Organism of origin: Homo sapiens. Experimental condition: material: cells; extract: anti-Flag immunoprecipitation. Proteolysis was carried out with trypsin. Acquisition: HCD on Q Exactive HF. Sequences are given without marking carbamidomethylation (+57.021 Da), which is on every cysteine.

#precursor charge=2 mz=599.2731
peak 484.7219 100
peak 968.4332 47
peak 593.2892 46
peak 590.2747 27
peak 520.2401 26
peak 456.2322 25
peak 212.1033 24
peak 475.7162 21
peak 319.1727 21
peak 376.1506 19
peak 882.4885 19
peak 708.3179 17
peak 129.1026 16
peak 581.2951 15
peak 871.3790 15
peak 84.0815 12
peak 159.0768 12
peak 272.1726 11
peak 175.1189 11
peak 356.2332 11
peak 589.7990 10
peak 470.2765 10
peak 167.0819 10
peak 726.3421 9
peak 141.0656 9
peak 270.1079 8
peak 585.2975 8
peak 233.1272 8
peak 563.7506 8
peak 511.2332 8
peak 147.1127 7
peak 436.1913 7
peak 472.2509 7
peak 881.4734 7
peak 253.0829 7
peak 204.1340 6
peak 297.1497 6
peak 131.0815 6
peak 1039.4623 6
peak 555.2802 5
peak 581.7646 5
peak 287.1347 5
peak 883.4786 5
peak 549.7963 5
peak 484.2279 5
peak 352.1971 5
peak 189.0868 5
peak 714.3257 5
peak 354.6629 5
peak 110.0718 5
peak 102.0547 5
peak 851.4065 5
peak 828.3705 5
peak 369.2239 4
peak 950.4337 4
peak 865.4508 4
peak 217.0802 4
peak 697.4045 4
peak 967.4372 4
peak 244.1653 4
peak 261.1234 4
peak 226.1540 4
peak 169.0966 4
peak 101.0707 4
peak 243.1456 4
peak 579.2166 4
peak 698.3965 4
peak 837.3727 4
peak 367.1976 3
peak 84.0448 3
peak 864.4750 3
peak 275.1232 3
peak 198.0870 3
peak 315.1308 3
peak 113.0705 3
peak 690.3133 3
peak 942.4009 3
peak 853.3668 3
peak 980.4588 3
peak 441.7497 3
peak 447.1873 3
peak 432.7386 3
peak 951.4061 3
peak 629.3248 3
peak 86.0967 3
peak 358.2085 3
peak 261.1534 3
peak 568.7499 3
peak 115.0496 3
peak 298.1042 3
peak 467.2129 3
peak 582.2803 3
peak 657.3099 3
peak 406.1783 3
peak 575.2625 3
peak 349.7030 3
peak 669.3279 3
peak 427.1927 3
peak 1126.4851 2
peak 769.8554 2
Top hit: ASAPYN(+0.98)HHGSR
Reliability: 99%
Mods: deamidation on N6
Chemical formula: C50H72N18O17
Monoisotopic mass: 1196.5323 Da
Intensity explained: 59%
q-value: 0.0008
From protein: Cleavage and polyadenylation specificity factor subunit 7 (CPSF7, Q8N684)
Assigned peaks:
y8^2: 484.7219
y8: 968.4332
y5: 593.2892
p-18^2: 590.2747
y9^2: 520.2401
y4: 456.2322
b3-18: 212.1033
y8-18^2: 475.7162
y3: 319.1727
int. PYN(+0.98): 376.1506
y6: 708.3179
y7: 871.3790
b2: 159.0768
y1: 175.1189
b2-18: 141.0656
int. PY-28: 233.1272
y10^2: 563.7506
y9-18^2: 511.2332
y7^2: 436.1913
y5^2: 297.1497
a2: 131.0815
y9: 1039.4623
y6^2: 354.6629
imm(H): 110.0718
y8-18: 950.4337
int. PY: 261.1234
int. AP: 169.0966
int. HH: 275.1232
y6-18: 690.3133
y7-18: 853.3668
int. APYN(+0.98): 447.1873
y8-17: 951.4061
y7-18^2: 427.1927